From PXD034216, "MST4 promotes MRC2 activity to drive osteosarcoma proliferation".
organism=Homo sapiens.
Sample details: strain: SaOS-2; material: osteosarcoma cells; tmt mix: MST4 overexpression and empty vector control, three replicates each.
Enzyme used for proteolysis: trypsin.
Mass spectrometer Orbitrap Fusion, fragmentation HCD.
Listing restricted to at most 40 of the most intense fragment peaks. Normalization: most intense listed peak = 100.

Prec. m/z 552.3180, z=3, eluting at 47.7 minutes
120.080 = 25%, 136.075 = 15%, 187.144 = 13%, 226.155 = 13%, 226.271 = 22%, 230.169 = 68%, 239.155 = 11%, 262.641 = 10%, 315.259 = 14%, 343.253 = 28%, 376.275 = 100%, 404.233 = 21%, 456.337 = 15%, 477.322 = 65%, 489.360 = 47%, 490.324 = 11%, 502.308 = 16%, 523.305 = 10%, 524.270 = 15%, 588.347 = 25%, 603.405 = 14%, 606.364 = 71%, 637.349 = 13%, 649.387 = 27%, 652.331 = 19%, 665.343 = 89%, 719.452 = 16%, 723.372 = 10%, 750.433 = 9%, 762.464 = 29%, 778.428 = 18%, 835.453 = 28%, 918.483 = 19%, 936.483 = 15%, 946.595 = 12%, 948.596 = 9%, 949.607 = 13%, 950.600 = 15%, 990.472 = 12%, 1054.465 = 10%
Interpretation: (+229.16)-SSFNLGTIETK(+229.16) 99%
Mods: a TMT 6/10/11-plex tag on the N-terminus and a TMT 6/10/11-plex tag on K11
Elemental formula: C68[13C]8H125N15[15N]2O23
Theoretical neutral mass: 1653.9343 Da
Precursor error: -1.3 ppm
Share of listed intensity explained: 55%
Bond coverage: 8 of 10
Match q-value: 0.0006
Neutral mass: 1653.932 Da
Residues the ladder does not order: S1-S2, F3-N4
Identified fragments:
120.080 = 25% F immonium, 136.075 = 15% unknown, 187.144 = 13% unknown, 226.155 = 13% unknown, 226.271 = 22% unknown, 230.169 = 68% intact tag, 239.155 = 11% unknown, 262.641 = 10% unknown, 315.259 = 14% unknown, 343.253 = 28% unknown, 376.275 = 100% y1, 404.233 = 21% b2, 456.337 = 15% unknown, 477.322 = 65% y2, 489.360 = 47% unknown, 490.324 = 11% unknown, 502.308 = 16% unknown, 523.305 = 10% a3, 524.270 = 15% unknown, 588.347 = 25% unknown, 603.405 = 14% unknown, 606.364 = 71% y3, 637.349 = 13% a4, 649.387 = 27% unknown, 652.331 = 19% unknown, 665.343 = 89% b4, 719.452 = 16% y4, 723.372 = 10% unknown, 750.433 = 9% a5, 762.464 = 29% unknown, 778.428 = 18% b5, 835.453 = 28% b6, 918.483 = 19% b7-H2O, 936.483 = 15% unknown, 946.595 = 12% unknown, 948.596 = 9% unknown, 949.607 = 13% unknown, 950.600 = 15% unknown, 990.472 = 12% unknown, 1054.465 = 10% unknown